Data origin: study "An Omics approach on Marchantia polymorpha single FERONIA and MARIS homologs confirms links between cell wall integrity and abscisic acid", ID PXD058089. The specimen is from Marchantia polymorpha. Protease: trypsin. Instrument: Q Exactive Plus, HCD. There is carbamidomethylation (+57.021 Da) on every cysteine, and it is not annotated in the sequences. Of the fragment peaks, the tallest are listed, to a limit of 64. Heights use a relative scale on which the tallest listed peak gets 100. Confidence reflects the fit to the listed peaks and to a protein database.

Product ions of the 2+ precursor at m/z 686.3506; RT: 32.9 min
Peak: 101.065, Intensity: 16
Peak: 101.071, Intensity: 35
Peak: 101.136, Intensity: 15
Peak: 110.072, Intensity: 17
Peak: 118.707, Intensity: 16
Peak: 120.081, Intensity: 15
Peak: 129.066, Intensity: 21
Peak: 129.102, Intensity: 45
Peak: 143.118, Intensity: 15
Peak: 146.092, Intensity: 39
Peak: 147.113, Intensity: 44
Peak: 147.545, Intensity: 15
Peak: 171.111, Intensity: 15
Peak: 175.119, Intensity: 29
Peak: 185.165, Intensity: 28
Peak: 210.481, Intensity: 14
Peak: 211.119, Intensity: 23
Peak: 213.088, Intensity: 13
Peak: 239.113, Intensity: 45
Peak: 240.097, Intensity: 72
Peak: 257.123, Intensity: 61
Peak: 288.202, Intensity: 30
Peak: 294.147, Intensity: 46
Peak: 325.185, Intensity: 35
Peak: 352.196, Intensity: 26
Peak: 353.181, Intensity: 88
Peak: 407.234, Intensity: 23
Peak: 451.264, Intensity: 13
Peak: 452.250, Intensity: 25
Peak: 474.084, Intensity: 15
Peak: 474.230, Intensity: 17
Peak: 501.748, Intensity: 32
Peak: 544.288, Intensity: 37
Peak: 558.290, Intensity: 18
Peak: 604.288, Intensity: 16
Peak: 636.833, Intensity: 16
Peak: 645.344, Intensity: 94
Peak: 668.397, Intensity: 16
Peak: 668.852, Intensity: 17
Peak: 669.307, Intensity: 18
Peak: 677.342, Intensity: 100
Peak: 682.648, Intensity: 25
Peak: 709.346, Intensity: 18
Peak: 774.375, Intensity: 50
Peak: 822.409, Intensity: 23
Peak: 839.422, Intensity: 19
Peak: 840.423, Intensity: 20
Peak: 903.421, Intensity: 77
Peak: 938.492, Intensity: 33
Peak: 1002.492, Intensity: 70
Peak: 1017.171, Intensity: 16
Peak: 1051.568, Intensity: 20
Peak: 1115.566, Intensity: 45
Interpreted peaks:
677.342 → p-18^2+
353.181 → b3-17
903.421 → y7
240.097 → b2-17
1002.492 → y8
257.123 → b2
774.375 → y6
294.147 → y2
129.102 → y1-18
239.113 → b2-18
1115.566 → y9
147.113 → y1
544.288 → y4
101.071 → a1
938.492 → y8-64
501.748 → y8^2+
352.196 → b3-18
452.250 → b4-17
407.234 → y3
1051.568 → y9-64
840.423 → y7-64 isotope
839.422 → y7-64
558.290 → y9^2+
110.072 → Imm-H
474.230 → b8-18^2+
604.288 → b10-18^2+
451.264 → b4-18
ID: QQIVETEHLM[Oxidation]K
Probability: 0.99
PTMs: oxidation on M10
Chemical formula: C58H98N16O20S
Calculated mass: 1370.6864 Da
Mass error: +0.2 ppm
Protein match: Clp R domain-containing protein (AXG93_2528s1600, A0A176WPN8)
Neutral mass: 1370.687 Da